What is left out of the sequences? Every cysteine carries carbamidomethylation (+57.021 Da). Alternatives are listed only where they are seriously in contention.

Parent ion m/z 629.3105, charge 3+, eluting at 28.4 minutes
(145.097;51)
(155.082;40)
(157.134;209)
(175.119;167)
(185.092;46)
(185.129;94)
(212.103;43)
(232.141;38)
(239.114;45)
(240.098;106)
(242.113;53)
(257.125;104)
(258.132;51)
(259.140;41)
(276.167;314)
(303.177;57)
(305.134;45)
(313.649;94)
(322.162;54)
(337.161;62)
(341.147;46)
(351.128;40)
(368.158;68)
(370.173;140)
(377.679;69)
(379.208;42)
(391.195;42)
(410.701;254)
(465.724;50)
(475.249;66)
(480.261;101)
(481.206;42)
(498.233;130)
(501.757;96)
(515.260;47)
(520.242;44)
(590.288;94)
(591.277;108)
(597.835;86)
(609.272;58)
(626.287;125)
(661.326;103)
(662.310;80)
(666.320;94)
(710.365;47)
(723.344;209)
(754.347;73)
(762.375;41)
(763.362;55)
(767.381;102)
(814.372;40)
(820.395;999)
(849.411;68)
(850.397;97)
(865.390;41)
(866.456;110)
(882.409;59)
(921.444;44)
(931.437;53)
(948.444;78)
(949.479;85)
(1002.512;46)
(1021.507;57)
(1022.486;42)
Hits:
1) ALPSGQQQQQPGGETFGR, 99%
Mass error: +1.0 ppm; Matched intensity: 52%; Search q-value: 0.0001; Taxon: Frankia alni; Order not fixed by the main ion series: A1-L2, P3-Q9, G13-E14
Annotation: 820.40 y8, 410.70 y8²⁺, 157.13 a2, 723.34 y7, 175.12 y1, 370.17 int(PSGQ), 498.23 int(PSGQQ), 626.29 int(PSGQQQ), 257.13 int(QQ), 480.26 y4, 185.13 b2, 666.32 y6, 948.44 y9, 931.44 y9-NH3, 242.11 int(PSG), 465.72 y9-H2O²⁺, 185.09 int(PS), 341.15 int(PGGE), 921.44 b9-NH3, 212.10 int(PGG), 379.21 y3, 155.08 int(PG), 232.14 y2

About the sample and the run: This one is from Frankia alni ACN14a. Recorded for this sample: strain: ACN14a. The proteins underwent trypsin digestion. Acquisition instrument: Q Exactive.